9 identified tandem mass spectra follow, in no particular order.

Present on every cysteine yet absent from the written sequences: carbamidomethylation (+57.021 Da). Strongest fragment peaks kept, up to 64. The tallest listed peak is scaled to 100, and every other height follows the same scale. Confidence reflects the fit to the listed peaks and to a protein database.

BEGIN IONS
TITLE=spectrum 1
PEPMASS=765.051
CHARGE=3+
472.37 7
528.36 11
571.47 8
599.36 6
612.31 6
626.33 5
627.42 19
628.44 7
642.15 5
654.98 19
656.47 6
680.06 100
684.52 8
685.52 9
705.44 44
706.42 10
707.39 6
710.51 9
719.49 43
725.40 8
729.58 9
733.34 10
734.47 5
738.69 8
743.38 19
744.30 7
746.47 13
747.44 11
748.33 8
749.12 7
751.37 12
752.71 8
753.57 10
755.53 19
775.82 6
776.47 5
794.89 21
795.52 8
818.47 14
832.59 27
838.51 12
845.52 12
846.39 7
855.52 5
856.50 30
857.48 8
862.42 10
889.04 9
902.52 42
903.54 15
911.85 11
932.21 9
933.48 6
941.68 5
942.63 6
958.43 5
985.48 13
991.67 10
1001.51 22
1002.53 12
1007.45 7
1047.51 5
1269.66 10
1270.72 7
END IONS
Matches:
* SAGVDSILIENM(+15.99)NDLPYVQAK: very high
Mods: oxidation on M12 | Source protein: BtpA family membrane complex biogenesis protein (A0A8W8JV69) | Precursor neutral mass: 2292.131 Da
Peak assignments: 612.31 is b7-H2O | 654.98 is y11++ | 705.44 is y6 | 706.42 is y6 isotope | 710.51 is y12-H2O++ | 719.49 is y12++ | 725.40 is b8-H2O | 729.58 is b14-H2O++ | 743.38 is b8 | 744.30 is b8 isotope | 775.82 is y13++ | 794.89 is b15++ | 818.47 is y7 | 832.59 is y14++ | 838.51 is b9-H2O | 856.50 is b9 | 857.48 is b9 isotope | 889.04 is y15++ | 933.48 is y8 | 985.48 is b10 | 1047.51 is y9

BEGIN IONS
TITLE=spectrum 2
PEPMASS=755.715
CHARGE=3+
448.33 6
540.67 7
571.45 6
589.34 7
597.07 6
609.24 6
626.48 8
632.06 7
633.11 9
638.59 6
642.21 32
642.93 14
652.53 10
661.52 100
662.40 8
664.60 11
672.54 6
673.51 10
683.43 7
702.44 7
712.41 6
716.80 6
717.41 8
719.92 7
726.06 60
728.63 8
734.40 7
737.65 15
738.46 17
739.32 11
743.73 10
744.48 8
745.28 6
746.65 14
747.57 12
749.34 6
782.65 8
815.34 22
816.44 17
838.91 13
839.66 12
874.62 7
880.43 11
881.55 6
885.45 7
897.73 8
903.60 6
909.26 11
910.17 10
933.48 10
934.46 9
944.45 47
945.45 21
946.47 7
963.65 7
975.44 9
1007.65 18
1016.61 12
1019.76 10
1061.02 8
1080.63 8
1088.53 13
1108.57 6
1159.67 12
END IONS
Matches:
* MSQLELLEPGSFEENLTISK: high
Mods: none | Precursor neutral mass: 2264.123 Da
Peak assignments: 448.33 is y4 | 589.34 is b5 | 652.53 is y12-H2O++ | 661.52 is y12++ | 702.44 is b6 | 726.06 is y13++ | 782.65 is y14++ | 815.34 is b7 | 838.91 is y15++ | 903.60 is y16++ | 933.48 is y8 | 944.45 is b8 | 945.45 is b8 isotope | 1007.65 is b18-H2O++ | 1016.61 is b18++

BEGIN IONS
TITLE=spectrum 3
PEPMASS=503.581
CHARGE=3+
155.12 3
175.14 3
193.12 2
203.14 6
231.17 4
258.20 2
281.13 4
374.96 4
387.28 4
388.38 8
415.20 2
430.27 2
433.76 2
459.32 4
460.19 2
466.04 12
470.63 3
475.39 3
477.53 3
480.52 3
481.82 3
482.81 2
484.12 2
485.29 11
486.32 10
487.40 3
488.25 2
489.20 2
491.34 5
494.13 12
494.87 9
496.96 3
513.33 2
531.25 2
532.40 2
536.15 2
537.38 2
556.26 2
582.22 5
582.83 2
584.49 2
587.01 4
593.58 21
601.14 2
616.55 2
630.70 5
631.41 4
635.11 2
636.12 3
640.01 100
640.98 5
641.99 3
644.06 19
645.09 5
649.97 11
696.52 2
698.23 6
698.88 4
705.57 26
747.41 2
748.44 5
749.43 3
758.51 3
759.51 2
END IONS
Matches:
* VMDAKDTPDELFK: high
Mods: none | Precursor neutral mass: 1507.721 Da
Peak assignments: 203.14 is a2 | 231.17 is b2 | 640.01 is y11++ | 705.57 is y12++ | 748.44 is y6 | 749.43 is y6 isotope

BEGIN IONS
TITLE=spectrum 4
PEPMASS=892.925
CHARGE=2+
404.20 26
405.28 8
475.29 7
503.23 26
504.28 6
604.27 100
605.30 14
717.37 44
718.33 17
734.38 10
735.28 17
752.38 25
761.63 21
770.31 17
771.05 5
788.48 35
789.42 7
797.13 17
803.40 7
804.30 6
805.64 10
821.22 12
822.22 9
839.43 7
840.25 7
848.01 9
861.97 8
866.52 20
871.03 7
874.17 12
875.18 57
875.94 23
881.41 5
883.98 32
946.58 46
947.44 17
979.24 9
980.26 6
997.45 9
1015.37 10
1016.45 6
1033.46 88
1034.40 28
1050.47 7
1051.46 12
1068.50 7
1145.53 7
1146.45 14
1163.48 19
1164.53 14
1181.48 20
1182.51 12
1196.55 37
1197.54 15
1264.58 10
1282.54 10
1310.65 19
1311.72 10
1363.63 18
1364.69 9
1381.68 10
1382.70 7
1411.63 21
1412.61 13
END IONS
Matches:
* SSAQTNYSGTALTVNDR: very high
Mods: none | Precursor neutral mass: 1783.835 Da
Peak assignments: 404.20 is y3 | 405.28 is y3 isotope | 475.29 is b5 | 503.23 is y4 | 504.28 is y4 isotope | 604.27 is y5 | 605.30 is y5 isotope | 717.37 is y6 | 718.33 is y6 isotope | 734.38 is b7-H2O | 735.28 is b7-NH3 | 752.38 is b7 | 770.31 is y14++ or y7-H2O | 788.48 is y7 | 789.42 is y7 isotope | 821.22 is b8-H2O | 839.43 is b8 | 883.98 is precursor-H2O++ | 946.58 is y9 | 947.44 is y9 isotope | 997.45 is b10 | 1033.46 is y10 | 1034.40 is y10 isotope | 1050.47 is b11-H2O | 1051.46 is b11-NH3 | 1068.50 is b11 | 1163.48 is b12-H2O | 1181.48 is b12 | 1182.51 is b12 isotope | 1196.55 is y11 | 1197.54 is y11 isotope | 1264.58 is b13-H2O | 1282.54 is b13 | 1310.65 is y12 | 1311.72 is y12 isotope | 1363.63 is b14-H2O | 1364.69 is b14-H2O isotope | 1381.68 is b14 | 1382.70 is b14 isotope | 1411.63 is y13 | 1412.61 is y13 isotope

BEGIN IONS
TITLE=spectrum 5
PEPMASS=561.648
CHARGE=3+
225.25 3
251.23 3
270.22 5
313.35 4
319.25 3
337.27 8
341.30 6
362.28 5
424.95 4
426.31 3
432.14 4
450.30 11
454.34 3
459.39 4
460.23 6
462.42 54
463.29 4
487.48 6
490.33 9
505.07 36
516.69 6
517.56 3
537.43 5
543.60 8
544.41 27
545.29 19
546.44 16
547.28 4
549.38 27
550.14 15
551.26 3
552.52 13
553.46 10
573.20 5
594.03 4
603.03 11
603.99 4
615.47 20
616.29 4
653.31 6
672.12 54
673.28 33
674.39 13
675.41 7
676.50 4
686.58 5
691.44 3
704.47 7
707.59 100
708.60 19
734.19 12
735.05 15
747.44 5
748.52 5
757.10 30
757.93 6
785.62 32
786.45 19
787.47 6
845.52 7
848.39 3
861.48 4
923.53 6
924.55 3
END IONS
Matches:
* LGVAIDPNEADKLLSK: high
Mods: none | Source protein: Calcium-binding mitochondrial carrier protein SCaMC-2 (CGI_10017741, K1QR48) | Precursor neutral mass: 1681.922 Da
Peak assignments: 270.22 is b3 | 341.30 is b4 | 454.34 is b5 | 460.23 is y4 | 505.07 is y14+++ | 615.47 is y11++ | 672.12 is y12++ | 707.59 is y13++ | 757.10 is y14++ | 785.62 is y15++

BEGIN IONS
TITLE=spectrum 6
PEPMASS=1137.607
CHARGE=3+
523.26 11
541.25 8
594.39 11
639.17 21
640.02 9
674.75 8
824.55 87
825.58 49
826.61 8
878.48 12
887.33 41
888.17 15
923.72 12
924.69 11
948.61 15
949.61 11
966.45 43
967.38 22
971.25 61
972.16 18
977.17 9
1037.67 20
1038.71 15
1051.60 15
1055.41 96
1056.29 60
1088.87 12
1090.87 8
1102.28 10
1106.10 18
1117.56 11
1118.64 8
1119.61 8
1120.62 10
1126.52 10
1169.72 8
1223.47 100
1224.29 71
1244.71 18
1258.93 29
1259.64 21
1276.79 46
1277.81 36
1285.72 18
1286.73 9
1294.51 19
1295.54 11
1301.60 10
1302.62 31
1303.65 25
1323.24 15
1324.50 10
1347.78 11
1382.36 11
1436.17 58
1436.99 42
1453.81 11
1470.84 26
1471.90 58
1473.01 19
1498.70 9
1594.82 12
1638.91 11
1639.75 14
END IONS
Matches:
* ETAPAAPEQAPAPAPAPAPQAEAPQGAVPLNLVLR: high
Mods: none | Source protein: non-specific serine/threonine protein kinase (CGI_10014547, K1Q719) | Precursor neutral mass: 3409.799 Da
Peak assignments: 523.26 is b6-H2O | 541.25 is b6 | 824.55 is y7 | 825.58 is y7 isotope | 887.33 is y17++ | 923.72 is y8 or b20-H2O++ | 966.45 is b10 | 967.38 is b10 isotope | 971.25 is y19++ | 1051.60 is y10 | 1055.41 is y21++ | 1090.87 is y22++ | 1117.56 is b12-NH3 | 1118.64 is b12-NH3 isotope | 1223.47 is y25++ | 1244.71 is b27++ | 1258.93 is y26++ | 1276.79 is y12 | 1277.81 is y12 isotope | 1294.51 is b28++ | 1302.62 is b14 | 1303.65 is b14 isotope | 1347.78 is y13 | 1436.17 is y29++ | 1453.81 is b16-NH3 | 1638.91 is b18 | 1639.75 is b18 isotope

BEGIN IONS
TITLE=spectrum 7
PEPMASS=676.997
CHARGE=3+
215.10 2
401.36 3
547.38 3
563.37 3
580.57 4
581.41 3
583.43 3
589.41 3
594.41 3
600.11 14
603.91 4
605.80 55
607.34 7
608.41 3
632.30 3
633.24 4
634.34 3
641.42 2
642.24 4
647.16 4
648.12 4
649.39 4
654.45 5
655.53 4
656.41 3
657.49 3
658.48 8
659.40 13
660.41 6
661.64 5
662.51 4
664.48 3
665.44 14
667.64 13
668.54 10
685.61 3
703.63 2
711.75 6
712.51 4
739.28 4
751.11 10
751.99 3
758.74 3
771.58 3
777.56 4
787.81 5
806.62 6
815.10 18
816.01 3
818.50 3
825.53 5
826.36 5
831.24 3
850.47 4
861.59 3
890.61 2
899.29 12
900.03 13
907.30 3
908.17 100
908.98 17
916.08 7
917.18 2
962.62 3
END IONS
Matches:
* DVWQMYLDKNEFELAK: very high
Mods: none | Precursor neutral mass: 2027.969 Da
Peak assignments: 215.10 is b2 | 547.38 is y9++ | 603.91 is y10++ | 605.80 is y14+++ | 607.34 is y5 | 608.41 is y5 isotope | 751.11 is y12++ | 815.10 is y13++ | 850.47 is y7 | 899.29 is y14-H2O++ or y14-NH3++ | 908.17 is y14++

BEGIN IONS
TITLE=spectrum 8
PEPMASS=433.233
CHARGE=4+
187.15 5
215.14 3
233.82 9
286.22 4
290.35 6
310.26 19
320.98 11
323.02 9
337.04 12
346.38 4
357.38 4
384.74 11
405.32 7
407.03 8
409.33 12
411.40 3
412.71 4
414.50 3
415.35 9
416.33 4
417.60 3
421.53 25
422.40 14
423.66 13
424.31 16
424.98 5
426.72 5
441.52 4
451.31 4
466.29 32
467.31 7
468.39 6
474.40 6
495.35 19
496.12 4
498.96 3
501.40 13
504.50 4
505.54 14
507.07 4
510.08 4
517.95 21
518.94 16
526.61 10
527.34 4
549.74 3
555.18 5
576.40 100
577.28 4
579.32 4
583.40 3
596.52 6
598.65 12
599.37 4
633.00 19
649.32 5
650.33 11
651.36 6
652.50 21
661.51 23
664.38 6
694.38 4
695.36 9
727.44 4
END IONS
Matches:
* SDAVHKLDAVDLGVYK: high
Mods: none | Precursor neutral mass: 1728.903 Da
Peak assignments: 233.82 is y4++ | 310.26 is y2 | 409.33 is y3 | 466.29 is y4 | 467.31 is y4 isotope | 576.40 is b11++ | 579.32 is y5 | 633.00 is b12++ | 652.50 is b13-H2O++ | 661.51 is b13++ | 694.38 is y6

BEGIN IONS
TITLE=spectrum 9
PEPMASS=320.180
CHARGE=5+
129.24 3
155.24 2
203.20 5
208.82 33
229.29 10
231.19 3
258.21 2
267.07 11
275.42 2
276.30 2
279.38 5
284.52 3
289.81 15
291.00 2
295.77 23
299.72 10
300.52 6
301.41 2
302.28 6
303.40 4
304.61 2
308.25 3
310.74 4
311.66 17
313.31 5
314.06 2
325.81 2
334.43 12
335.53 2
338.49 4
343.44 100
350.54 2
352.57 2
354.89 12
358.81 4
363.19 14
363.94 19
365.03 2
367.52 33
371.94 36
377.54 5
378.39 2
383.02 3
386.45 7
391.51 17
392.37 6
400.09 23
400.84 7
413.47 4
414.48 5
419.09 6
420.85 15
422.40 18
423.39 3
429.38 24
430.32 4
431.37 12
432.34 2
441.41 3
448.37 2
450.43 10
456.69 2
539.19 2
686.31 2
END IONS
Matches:
* IDNNKLTISGKHEK: very high
Mods: none | Precursor neutral mass: 1595.864 Da
Peak assignments: 229.29 is b2 or b4++ | 267.07 is y7+++ | 276.30 is y2 | 299.72 is y5++ | 343.44 is y6++ or b3 | 400.09 is y7++ or b7++ | 450.43 is y8++

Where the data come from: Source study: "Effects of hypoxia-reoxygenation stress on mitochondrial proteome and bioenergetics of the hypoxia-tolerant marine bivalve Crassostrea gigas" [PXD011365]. Material from Magallana gigas was analysed. Sample conditions: material: gill mitochondria; extract: phosphoprotein-enriched mitochondrial proteins. The peptides result from digestion with trypsin. Fragment m/z values are accurate only to about 0.5.